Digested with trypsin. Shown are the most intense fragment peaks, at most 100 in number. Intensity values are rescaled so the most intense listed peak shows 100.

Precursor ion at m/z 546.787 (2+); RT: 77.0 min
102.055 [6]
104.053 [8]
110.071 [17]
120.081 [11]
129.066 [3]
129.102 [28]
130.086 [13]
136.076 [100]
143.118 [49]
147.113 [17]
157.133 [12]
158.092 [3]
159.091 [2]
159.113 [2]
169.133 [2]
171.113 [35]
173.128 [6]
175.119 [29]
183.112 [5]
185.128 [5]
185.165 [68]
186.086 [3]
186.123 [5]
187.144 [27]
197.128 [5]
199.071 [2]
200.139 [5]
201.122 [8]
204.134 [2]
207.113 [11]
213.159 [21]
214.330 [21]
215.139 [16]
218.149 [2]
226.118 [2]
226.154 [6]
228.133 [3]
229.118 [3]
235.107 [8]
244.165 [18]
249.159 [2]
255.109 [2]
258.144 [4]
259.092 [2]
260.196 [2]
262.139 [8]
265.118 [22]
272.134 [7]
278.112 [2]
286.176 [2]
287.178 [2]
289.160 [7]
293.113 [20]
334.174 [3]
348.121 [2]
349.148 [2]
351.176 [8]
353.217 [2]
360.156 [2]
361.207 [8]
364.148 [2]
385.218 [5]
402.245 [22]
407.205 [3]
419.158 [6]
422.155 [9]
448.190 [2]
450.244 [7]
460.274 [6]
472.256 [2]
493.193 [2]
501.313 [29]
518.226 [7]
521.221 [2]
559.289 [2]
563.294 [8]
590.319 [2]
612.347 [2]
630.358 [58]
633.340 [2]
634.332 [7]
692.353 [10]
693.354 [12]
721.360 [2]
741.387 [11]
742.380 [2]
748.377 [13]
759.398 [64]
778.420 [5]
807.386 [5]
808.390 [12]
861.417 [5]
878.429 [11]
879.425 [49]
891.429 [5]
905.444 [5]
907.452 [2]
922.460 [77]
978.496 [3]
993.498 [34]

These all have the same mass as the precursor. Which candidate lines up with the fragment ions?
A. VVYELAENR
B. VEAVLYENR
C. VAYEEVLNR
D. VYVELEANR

Candidate C, VAYEEVLNR. Tally of matched b and y ions: 3 for A, 4 for B, 10 for C and 3 for D.

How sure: confident
Ions assigned:
mz,ion
102.06,E immonium
136.08,Y immonium
143.12,a2
158.09,y1-17
171.11,b2
175.12,y1
185.17,int(VL-28)
200.14,int(LN-28)
201.12,int(EV-28)
207.11,int(AY-28)
213.16,int(VL)
228.13,int(LN)
229.12,int(EV)
235.11,int(AY)
259.09,int(EE)
265.12,int(YE-28)
272.13,y2-17
289.16,y2
293.11,int(YE)
334.17,b3
364.15,int(AYE)
385.22,y3-17
402.25,y3
422.16,int(YEE)
493.19,int(AYEE)
501.31,y4
521.22,int(YEEV)
612.35,y5-18
630.36,y5
741.39,y6-18
759.40,y6
922.46,y7
993.50,y8